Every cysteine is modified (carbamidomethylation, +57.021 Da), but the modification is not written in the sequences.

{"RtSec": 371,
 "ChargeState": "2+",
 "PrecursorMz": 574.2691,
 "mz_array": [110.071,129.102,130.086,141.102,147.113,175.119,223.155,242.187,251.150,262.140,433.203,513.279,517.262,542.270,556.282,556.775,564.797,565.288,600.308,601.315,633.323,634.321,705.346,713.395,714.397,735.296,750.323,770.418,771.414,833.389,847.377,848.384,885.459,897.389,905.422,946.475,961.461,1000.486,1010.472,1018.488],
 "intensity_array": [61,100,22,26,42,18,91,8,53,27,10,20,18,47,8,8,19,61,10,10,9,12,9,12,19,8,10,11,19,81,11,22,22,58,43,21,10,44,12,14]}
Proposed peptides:
1. HIFQNEGM[Oxidation]R 0.99
Modified residues: oxidation on M8; Elemental formula: C48H74N16O15S; Intensity explained: 41%; Bonds covered: 4 of 8; Neutral mass: 1146.524 Da
Fragment matches: 223.155 (a2), 833.389 (y7-CH4SO), 110.071 (H immonium), 897.389 (y7), 251.150 (b2), 542.270 (p-CH4SO^2), 946.475 (y8-CH4SO), 175.119 (y1), 1010.472 (y8), 750.323 (y6)
Probable second peptide in the scan: RQLDSLGNDK, charge 2, m/z 573.30; its peaks: 147.113 (y1), 262.140 (y2), 433.203 (y4), 513.279 (b4), 600.308 (b5), 633.323 (y6), 713.395 (b6), 770.418 (b7)

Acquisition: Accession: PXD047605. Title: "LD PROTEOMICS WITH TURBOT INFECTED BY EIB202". The specimen is from Scophthalmus maximus. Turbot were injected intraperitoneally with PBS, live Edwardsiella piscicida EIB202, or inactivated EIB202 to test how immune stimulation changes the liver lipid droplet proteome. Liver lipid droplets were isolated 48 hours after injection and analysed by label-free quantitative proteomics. The sample: material: liver lipid droplets; time: 48 hours post-injection; treatment: PBS injection (control). Digestion of the proteins employed trypsin. Instrument: Q Exactive HF, HCD.